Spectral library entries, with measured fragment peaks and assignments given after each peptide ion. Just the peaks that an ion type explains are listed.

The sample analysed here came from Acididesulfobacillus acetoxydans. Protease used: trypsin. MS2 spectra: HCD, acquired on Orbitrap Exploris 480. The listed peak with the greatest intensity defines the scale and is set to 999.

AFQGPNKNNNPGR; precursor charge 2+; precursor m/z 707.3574
> 1067.541[999] = y10
> 589.791[906] = y11-NH3^2
> 534.273[800] = y10^2
> 698.848[665] = p-NH3^2
> 1010.521[447] = y9
> 101.072[394] = imm Q
> 671.327[391] = y6
> 598.305[339] = y11^2
> 191.120[321] = a2
> 329.198[311] = y3
> 799.417[213] = y7
> 505.761[201] = y9^2
> 1195.593[189] = y11
> 219.113[173] = b2
> 1050.502[145] = y10-NH3
> 1085.515[144] = b10
> 120.082[137] = imm F
> 557.276[116] = y5
> 1178.557[108] = y11-NH3
> 347.173[94] = b3
> 525.762[89] = y10-NH3^2
> 175.120[81] = y1
> 698.344[80] = p-H2O^2
> 654.308[79] = y6-NH3
> 663.320[73] = y12-NH3^2
> 443.239[72] = y4
> 404.193[67] = b4
> 312.170[59] = y3-NH3
> 186.088[59] = internal QG
> 212.103[52] = internal PN
Certainty: 99%

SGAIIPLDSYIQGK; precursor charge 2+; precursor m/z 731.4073
> 1020.542[999] = y9
> 329.184[576] = b4
> 129.103[318] = y1-H2O
> 216.099[303] = b3
> 301.188[302] = a4
> 157.135[172] = internal AI-CO
> 1133.621[157] = y10
> 510.776[135] = y9^2
> 199.182[118] = internal II-CO
> 810.414[115] = y7
> 414.271[111] = a5
> 101.072[92] = imm Q
> 689.355[86] = internal PLDSYI
> 442.270[81] = b5
> 185.130[76] = internal AI
> 695.376[76] = y6
> 136.077[74] = imm Y
> 445.280[71] = y4
> 227.178[67] = internal II
> 299.174[64] = internal IQG
> 1002.534[62] = y9-H2O
> 576.269[59] = internal PLDSY
> 923.482[58] = y8
> 332.196[51] = y3
> 183.150[49] = internal IP-CO
> 242.151[47] = internal IQ
> 211.146[43] = internal IP
> 326.171[41] = internal PLD
> 722.881[39] = p-NH3^2
Certainty: 99%

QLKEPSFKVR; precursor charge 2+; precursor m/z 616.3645
> 733.439[999] = y6
> 607.856[926] = p-NH3^2
> 607.360[772] = p-H2O^2
> 990.582[393] = y8
> 862.482[320] = y7
> 482.264[199] = b4-NH3
> 175.120[165] = y1
> 224.141[138] = b2-H2O
> 214.156[118] = a2
> 495.792[116] = y8^2
> 481.283[74] = b4-H2O
> 242.152[70] = b2
> 636.383[45] = y5
> 499.289[44] = b4
> 120.082[43] = imm F
> 844.475[36] = y7-H2O
> 352.237[35] = b3-H2O
> 242.188[34] = internal LK
> 112.089[33] = imm R-NH3
Certainty: 99%

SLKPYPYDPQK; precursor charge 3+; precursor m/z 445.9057
> 201.124[999] = b2
> 129.103[293] = y1-H2O
> 372.226[268] = y3
> 589.338[222] = b5
> 136.077[184] = imm Y
> 173.129[152] = a2
> 747.372[122] = y6
> 147.113[106] = y1
> 487.251[98] = y4
> 650.323[90] = y5
> 389.218[54] = internal KPY
> 130.087[53] = y1-NH3
> 183.114[45] = b2-H2O
> 376.154[45] = internal PYD
> 374.187[43] = y6^2
> 101.072[34] = imm Q
Certainty: 99%

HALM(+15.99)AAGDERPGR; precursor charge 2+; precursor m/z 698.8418
> 667.346[999] = p-CH4SO^2 iso1
> 666.845[975] = p-CH4SO^2
> 614.341[162] = y5
> 209.104[152] = b2
> 690.338[137] = p-NH3^2
> 110.072[84] = imm H
> 329.195[65] = y3
> 783.351[60] = b8
> 719.348[51] = b8-CH4SO
> 689.842[49] = p-H2O^2
> 304.179[45] = b3-H2O
> 181.109[36] = a2
> 928.467[32] = y9
> 322.190[30] = b3
> 485.297[29] = y4
> 469.224[27] = b4
> 1011.500[24] = y10-CH4SO
> 597.315[24] = y5-NH3
> 175.120[23] = y1
> 1124.581[22] = y11-CH4SO
Certainty: 99%